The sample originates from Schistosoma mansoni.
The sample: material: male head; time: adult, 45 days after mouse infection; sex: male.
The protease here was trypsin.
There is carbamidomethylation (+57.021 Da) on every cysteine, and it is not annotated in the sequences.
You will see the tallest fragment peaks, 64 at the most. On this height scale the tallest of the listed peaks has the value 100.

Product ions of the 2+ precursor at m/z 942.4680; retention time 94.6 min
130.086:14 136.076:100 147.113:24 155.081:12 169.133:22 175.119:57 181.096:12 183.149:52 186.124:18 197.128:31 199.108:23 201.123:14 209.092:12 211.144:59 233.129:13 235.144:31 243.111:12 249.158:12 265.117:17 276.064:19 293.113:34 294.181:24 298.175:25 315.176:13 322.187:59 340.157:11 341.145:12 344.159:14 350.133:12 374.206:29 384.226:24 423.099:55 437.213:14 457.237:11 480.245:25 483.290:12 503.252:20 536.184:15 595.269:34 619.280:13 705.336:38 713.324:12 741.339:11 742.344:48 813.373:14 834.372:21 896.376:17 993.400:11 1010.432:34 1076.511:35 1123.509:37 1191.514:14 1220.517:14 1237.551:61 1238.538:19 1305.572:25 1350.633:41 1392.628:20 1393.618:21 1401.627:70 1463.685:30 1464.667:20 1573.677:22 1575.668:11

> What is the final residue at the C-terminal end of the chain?
K = lysine.

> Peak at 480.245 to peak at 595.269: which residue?
Taking the difference yields 115.024, in agreement with asparagine (N) with deamidation, residue mass 115.027.

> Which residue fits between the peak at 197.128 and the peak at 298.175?
Gap of 101.047 observed, consistent with residue mass 101.048 for threonine (T).

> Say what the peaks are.
y1 (147.113), y2 (294.181), y4 (480.245), y5 (595.269), y6 (742.344), y7 (813.373), y12 (1401.627), b2 (197.128), b3 (298.175), b5 (483.290), y1-17 (130.086), a2 (169.133), int PEN (341.145), int PTGK (384.226)

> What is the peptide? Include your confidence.
VPTGKPENTFAFN(deam)GEFK
Reliability: 99%
Other possibilities: -

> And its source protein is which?
Inorganic pyrophosphatase (A0A3Q0KVG2), residues 212 to 228.

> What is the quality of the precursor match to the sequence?
Compared with the calculated m/z (942.4623), the error amounts to +6.0 ppm.

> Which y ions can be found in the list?
y1, y2, y4, y5, y6, y7 and y12.